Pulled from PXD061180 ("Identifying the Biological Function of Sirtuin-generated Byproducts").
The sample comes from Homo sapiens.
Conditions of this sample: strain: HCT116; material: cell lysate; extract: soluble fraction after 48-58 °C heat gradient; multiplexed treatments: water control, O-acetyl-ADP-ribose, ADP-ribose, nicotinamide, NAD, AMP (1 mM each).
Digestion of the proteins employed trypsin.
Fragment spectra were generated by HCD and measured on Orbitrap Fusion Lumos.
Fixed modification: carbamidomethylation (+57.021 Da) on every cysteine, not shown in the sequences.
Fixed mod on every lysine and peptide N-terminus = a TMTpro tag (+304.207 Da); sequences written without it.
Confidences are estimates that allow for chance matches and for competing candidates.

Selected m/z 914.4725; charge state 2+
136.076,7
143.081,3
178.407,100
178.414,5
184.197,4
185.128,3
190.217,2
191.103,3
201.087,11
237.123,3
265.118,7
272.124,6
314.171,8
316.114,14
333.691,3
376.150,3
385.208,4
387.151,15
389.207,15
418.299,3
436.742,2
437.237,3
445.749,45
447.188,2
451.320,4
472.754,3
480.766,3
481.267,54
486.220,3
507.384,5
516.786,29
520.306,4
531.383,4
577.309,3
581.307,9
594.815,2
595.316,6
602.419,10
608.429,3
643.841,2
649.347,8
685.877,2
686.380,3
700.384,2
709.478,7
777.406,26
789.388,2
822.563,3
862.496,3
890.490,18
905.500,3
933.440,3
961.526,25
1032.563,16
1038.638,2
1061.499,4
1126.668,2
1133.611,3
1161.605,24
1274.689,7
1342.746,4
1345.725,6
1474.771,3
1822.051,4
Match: SQEQLAAELAEYTA
Match probability: 0.99
Elemental formula: C73[13C]7H127N17[15N]2O29
Error: +4.5 ppm
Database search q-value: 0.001
Source protein: Ezrin (EZR, P15311)
Location: 413-426
Taxon: Homo sapiens
Specificity: one end was not made by the enzyme
Ion assignments:
136.076 imm(Y)
191.103 y2+
272.124 internal AAE
314.171 internal AEL
385.208 internal LAAE
520.306 b2+
649.347 b3+
777.406 b4+
862.496 a5+
890.490 b5+
961.526 b6+
1032.563 b7+
1133.611 a8+
1161.605 b8+
1274.689 b9+
1345.725 b10+
1474.771 b11+